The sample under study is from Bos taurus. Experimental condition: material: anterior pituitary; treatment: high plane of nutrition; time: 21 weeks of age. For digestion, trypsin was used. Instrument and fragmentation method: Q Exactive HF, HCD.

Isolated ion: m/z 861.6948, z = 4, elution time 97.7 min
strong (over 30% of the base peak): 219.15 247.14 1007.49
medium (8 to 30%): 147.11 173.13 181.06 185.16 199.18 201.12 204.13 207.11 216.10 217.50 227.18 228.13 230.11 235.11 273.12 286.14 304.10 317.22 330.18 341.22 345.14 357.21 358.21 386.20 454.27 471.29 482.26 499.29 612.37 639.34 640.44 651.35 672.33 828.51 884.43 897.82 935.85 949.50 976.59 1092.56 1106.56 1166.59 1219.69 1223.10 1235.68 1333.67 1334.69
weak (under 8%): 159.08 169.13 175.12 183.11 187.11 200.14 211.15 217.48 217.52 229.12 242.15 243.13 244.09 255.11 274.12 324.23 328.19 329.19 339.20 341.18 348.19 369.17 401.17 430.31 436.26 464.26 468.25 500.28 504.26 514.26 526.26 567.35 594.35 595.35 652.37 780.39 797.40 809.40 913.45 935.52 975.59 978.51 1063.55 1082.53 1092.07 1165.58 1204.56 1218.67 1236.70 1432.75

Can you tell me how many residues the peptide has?
The peptide has 33 residues.

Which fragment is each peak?
147.11 -> y1 +K | 468.25 -> y4 +SSF | 672.33 -> y6 +GF | 809.40 -> y7 +H | 1007.49 -> y9 +PT | 504.26 -> y9++ | 1106.56 -> y10 +V | 1333.67 -> y13 +GAV | 1432.75 -> y14 +V | 949.50 -> y18++ | 1063.55 -> y20++ +DI | 1092.07 -> y21++ +G | 1165.58 -> y22++ +F | 1223.10 -> y23++ +D | 159.08 -> b2 +GT | 273.12 -> b3 +N | 386.20 -> b4 +L | 499.29 -> b5 +L | 612.37 -> b6 +L | 255.11 -> b3-H2O | 369.17 -> b4-NH3 | 482.26 -> b5-NH3 | 594.35 -> b6-H2O | 595.35 -> b6-NH3 | 358.21 -> a4 | 471.29 -> a5 | 228.13 -> VGA internal | 286.14 -> GDI internal | 341.22 -> NLL internal | 345.14 -> TQD internal | 464.26 -> VQHV internal

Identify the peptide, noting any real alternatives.
1. GTNLLLSATQDFGDITVQHVGAVVPTHGFSSFK, 99%

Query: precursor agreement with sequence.
The m/z should be 861.6953 in theory, so the error is -0.6 ppm.